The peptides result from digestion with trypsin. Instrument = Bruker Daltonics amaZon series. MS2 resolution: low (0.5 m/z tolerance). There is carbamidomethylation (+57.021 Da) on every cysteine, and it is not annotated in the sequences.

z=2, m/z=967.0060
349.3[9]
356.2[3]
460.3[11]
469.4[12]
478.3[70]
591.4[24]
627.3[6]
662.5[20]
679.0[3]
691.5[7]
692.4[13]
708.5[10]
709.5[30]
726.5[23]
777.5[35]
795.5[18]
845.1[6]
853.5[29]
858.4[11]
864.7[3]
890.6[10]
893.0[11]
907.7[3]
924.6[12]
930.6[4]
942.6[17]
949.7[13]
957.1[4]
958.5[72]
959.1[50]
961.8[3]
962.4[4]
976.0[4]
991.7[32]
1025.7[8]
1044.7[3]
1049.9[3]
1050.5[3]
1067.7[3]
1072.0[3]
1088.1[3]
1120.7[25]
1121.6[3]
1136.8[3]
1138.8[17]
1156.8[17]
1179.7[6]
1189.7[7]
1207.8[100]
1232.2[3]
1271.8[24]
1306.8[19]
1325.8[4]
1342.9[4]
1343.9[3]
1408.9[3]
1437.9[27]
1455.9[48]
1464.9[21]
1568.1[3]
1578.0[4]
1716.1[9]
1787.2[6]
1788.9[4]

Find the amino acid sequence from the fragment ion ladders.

Precursor (2+) at m/z 967.0060: neutral mass 1931.997 Da.

Reading the y ions from the C-terminus, with water plus a proton (19.018) as the start:
y(n) 349.3: +330.3 = a gap (residues unknown)
y(n) 478.3: +129.0 = E
y(n) 591.4: +113.1 = L/I
y(n) 662.5: +71.1 = A
y(n) 777.5: +115.0 = D
y(n) 890.6: +113.1 = L/I
y(n) 991.7: +101.1 = T
y(n) 1120.7: +129.0 = E
y(n) 1207.8: +87.1 = S
y(n) 1306.8: +99.0 = V
y(n) 1464.9: +158.1 = a gap that fits A + S, or G + T (order open)
y(n) 1578.0: +113.1 = L/I
Gap from the last y ion to MH+: 355.0 = a gap (residues unknown)

b series from the N-terminal end, starting value H+ (1.007):
b(n) 356.2: +355.2 = a gap (residues unknown)
b(n) 469.4: +113.2 = L/I
b(n) 726.5: +257.1 = a gap that fits A + W, or C(+57.02) + P, or E + K/Q, or R + T (order open)
b(n) 942.6: +216.1 = a gap that fits D + T, or E + S (order open)
b(n) 1156.8: +214.2 = a gap that fits D + V, or L/I + T (order open)
b(n) 1271.8: +115.0 = D
b(n) 1342.9: +71.1 = A
b(n) 1455.9: +113.0 = L/I
b(n) 1716.1: +260.2 = a gap that fits E + M, or F + L/I, or L/I + M(+15.99), or P + Y (order open)
What is left from the last b ion to MH+ less water: 198.9 = a gap that fits A + K/Q (order open)

From b 1716.1, y 349.3 and the neutral mass: 131.4 = M

So far the sequence reads {355.2}L{158.1}VSETLDALEM{198.9}, with masses in place of the unread parts. Read L as L or I.

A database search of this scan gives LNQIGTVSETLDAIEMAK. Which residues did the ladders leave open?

LNQ accounts for the 355.2 gap (calc. 355.186).
GT accounts for the 158.1 gap (calc. 158.069).
AK accounts for the 198.9 gap (calc. 199.132).
The whole peptide comes to 1931.987 Da, against 1931.997 measured.

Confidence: secure, 99%
Ion assignments:
349.3 y3
356.2 b3
469.4 b4
478.3 y4
591.4 y5
662.5 y6
708.5 b7-18
709.5 b7-17
726.5 b7
777.5 y7
795.5 b8-18
853.5 y16(2+)
890.6 y8
924.6 b9-18
942.6 b9
958.5 parent-18(2+)
991.7 y9
1025.7 b10-18
1120.7 y10
1121.6 y10 13C
1138.8 b11-18
1156.8 b11
1189.7 y11-18
1207.8 y11
1271.8 b12
1306.8 y12
1325.8 b13-17
1342.9 b13
1343.9 b13 13C
1437.9 b14-18
1455.9 b14
1464.9 y14
1578.0 y15
1716.1 b16